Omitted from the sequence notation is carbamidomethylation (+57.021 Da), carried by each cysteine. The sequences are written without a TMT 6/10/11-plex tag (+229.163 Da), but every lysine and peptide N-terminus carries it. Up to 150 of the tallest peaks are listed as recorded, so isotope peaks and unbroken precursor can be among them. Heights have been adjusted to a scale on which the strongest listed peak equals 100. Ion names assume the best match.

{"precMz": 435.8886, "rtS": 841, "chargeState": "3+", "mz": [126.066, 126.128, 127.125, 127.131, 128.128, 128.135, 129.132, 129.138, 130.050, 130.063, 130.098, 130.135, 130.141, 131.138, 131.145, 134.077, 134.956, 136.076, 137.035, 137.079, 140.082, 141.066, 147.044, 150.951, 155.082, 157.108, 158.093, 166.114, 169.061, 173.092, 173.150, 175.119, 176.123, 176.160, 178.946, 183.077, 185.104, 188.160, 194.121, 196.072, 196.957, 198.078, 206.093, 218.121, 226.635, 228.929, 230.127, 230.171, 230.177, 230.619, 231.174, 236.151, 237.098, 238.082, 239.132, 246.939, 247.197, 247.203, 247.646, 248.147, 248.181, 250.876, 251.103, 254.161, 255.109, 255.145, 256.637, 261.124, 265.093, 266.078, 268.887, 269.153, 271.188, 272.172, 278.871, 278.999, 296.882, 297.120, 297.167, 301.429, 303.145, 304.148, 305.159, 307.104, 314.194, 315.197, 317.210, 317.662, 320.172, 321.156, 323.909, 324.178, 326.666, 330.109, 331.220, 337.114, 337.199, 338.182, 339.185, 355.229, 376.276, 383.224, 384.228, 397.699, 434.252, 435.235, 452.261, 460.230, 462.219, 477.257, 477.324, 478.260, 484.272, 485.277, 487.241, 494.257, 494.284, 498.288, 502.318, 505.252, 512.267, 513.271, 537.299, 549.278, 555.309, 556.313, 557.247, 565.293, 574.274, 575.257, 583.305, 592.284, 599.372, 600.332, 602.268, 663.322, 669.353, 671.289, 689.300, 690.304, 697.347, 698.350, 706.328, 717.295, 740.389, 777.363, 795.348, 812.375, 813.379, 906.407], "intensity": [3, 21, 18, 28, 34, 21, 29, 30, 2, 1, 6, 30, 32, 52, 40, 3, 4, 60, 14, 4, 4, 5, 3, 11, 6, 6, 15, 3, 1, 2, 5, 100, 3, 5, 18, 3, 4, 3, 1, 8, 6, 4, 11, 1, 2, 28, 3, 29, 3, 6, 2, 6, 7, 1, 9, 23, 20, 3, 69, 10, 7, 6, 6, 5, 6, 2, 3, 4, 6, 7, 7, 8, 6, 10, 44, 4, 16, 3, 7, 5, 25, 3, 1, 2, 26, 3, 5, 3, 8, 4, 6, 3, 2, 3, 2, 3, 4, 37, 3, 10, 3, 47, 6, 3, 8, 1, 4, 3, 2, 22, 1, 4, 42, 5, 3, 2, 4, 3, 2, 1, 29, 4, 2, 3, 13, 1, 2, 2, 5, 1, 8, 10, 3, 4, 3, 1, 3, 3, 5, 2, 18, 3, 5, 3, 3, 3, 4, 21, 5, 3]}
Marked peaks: 126.13: tag reporter, 127.13: tag reporter, 127.13: tag reporter, 128.13: tag reporter, 128.14: tag reporter, 129.13: tag reporter, 129.14: tag reporter, 130.14: tag reporter, 130.14: tag reporter, 131.14: tag reporter, 131.15: tag reporter, 136.08: imm Y, 137.08: imm Y 13C, 157.11: y1-18, 158.09: y1-17, 166.11: y2^2, 175.12: y1, 176.12: y1 13C, 230.17: tag ion, 231.17: tag ion 13C, 239.13: y3-17^2, 247.65: y3^2, 248.15: y3^2 13C, 256.64: b2^2, 305.16: y4^2, 314.19: y2-17, 315.20: y2-17 13C, 320.17: int(YR), 331.22: y2, 355.23: a1, 383.22: b1, 384.23: b1 13C, 397.70: y6^2, 462.22: y7^2, 477.26: y3-17, 478.26: y3-17 13C, 484.27: a2, 485.28: a2 13C, 494.26: b2-18, 494.28: y3, 512.27: b2, 513.27: b2 13C, 555.31: a3, 556.31: a3 13C, 565.29: b3-18, 583.31: b3, 592.28: y4-17, 669.35: a4, 697.35: b4, 698.35: b4 13C, 706.33: y5-17, 777.36: y6-17, 795.35: b5-17, 812.38: b5, 813.38: b5 13C, 906.41: y7-17
Potential peptides:
- H[Oxidation]EANDYRR: highly likely
Calculated mass: 1304.6425 Da | Precursor mass error: +1.2 ppm | Intensity explained: 63% | Cleavages seen: 7 of 7 | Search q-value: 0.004 | Protein match: Glial fibrillary acidic protein (Gfap, P03995) | Organism: Mus musculus | Neutral mass: 1304.644 Da

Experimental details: Organism: Mus musculus. Experimental condition: run type: fraction series; material: hippocampus; time: 12 months of age; extract: RIPA-insoluble fraction (8 M urea, 2% SDS); tmt mix: wild type and N40K transgenic; fraction: 15. Protease: trypsin. Spectra from Q Exactive HF, fragmentation method HCD.